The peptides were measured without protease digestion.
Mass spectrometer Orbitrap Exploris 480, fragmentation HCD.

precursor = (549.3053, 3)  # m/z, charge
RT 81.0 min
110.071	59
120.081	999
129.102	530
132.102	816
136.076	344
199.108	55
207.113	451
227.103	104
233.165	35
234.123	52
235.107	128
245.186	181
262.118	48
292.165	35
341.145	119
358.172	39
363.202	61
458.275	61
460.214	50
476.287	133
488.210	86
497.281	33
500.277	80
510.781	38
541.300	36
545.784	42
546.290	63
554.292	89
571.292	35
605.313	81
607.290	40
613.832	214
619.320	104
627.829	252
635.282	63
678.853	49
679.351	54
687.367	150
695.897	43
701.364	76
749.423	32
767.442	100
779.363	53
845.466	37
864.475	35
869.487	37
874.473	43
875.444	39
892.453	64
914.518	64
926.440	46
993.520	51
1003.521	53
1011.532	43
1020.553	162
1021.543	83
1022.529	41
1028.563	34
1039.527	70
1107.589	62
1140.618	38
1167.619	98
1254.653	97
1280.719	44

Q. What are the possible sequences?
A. AYKIKYPENFFLL
Est. probability: 99%
Competing matches: none

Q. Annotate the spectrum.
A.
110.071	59 [?]
120.081	999 [imm F]
129.102	530 [?]
132.102	816 [y1]
136.076	344 [imm Y]
199.108	55 [int(PE-28)]
207.113	451 [a2]
227.103	104 [int(PE)]
233.165	35 [?]
234.123	52 [int(NF-28)]
235.107	128 [b2]
245.186	181 [y2]
262.118	48 [int(NF)]
292.165	35 [int(YK)]
341.145	119 [int(PEN)]
358.172	39 [?]
363.202	61 [b3]
458.275	61 [b4-18]
460.214	50 [?]
476.287	133 [b4]
488.210	86 [int(PENF)]
497.281	33 [?]
500.277	80 [?]
510.781	38 [?]
541.300	36 [?]
545.784	42 [b9-17^2]
546.290	63 [?]
554.292	89 [b9^2]
571.292	35 [?]
605.313	81 [?]
607.290	40 [?]
613.832	214 [?]
619.320	104 [b10-17^2]
627.829	252 [b10^2]
635.282	63 [int(PENFF)]
678.853	49 [?]
679.351	54 [?]
687.367	150 [?]
695.897	43 [?]
701.364	76 [b11^2]
749.423	32 [?]
767.442	100 [b6]
779.363	53 [?]
845.466	37 [?]
864.475	35 [?]
869.487	37 [?]
874.473	43 [?]
875.444	39 [?]
892.453	64 [?]
914.518	64 [?]
926.440	46 [?]
993.520	51 [?]
1003.521	53 [?]
1011.532	43 [?]
1020.553	162 [?]
1021.543	83 [?]
1022.529	41 [?]
1028.563	34 [?]
1039.527	70 [?]
1107.589	62 [b9]
1140.618	38 [?]
1167.619	98 [?]
1254.653	97 [b10]
1280.719	44 [?]

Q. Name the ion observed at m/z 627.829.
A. The m/z 627.829 peak is b10^2, meaning the first 10 residues (AYKIKYPENF), charge 2+.

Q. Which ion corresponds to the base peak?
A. That peak, m/z 120.081, is imm F: the immonium ion of phenylalanine.